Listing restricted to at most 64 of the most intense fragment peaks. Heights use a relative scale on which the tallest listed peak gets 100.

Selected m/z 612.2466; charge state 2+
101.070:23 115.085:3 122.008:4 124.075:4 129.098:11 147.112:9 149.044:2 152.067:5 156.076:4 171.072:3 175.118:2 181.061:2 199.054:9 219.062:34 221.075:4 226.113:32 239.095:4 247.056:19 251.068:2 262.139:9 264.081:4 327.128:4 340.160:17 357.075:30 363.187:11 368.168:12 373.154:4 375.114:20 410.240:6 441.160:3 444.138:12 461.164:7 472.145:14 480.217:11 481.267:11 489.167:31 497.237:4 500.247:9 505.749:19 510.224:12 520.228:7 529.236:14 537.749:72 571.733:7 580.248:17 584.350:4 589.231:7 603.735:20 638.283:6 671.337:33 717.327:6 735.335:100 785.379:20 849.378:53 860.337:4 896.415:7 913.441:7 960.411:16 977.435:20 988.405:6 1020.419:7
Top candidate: C[+45.9877]PQNPQM[+15.9949]TDK [0.99]
Modifications: methylthio (MMTS) blocking on C1 and oxidation on M7; Monoisotopic mass: 1222.4781 Da; Intensity explained: 69%; Cleavages seen: 9 of 9; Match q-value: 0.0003; Order not fixed by the main ion series: none
Fragment ions:
101.070 23 imm. Q
115.085 3 ?
122.008 4 a1
124.075 4 ?
129.098 11 ?
147.112 9 y1
149.044 2 ?
152.067 5 ?
156.076 4 ?
171.072 3 ?
175.118 2 ?
181.061 2 ?
199.054 9 ?
219.062 34 a2
221.075 4 ?
226.113 32 ?
239.095 4 ?
247.056 19 b2
251.068 2 ?
262.139 9 y2
264.081 4 ?
327.128 4 ?
340.160 17 int PQN
357.075 30 ?
363.187 11 y3
368.168 12 y6²⁺
373.154 4 int PQM[+15.9949]
375.114 20 b3
410.240 6 ?
441.160 3 ?
444.138 12 ?
461.164 7 ?
472.145 14 ?
480.217 11 y8-H2O²⁺
481.267 11 ?
489.167 31 ?
497.237 4 ?
500.247 9 ?
505.749 19 y9-CH4SO²⁺
510.224 12 y4
520.228 7 ?
529.236 14 y9-NH3²⁺
537.749 72 y9²⁺
571.733 7 ?
580.248 17 prec-CH4SO²⁺
584.350 4 ?
589.231 7 int PQM[+15.9949]TD
603.735 20 prec-NH3²⁺
638.283 6 y5
671.337 33 y6-CH4SO
717.327 6 y6-H2O
735.335 100 y6
785.379 20 y7-CH4SO
849.378 53 y7
860.337 4 ?
896.415 7 ?
913.441 7 y8-CH4SO
960.411 16 y8-NH3
977.435 20 y8
988.405 6 ?
1020.419 7 ?

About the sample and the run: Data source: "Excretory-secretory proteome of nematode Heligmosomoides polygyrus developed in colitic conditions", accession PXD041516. The sample is from Heligmosomoides polygyrus bakeri. Enzymatic digestion was performed using trypsin. Analysis was carried out on LTQ Orbitrap Elite.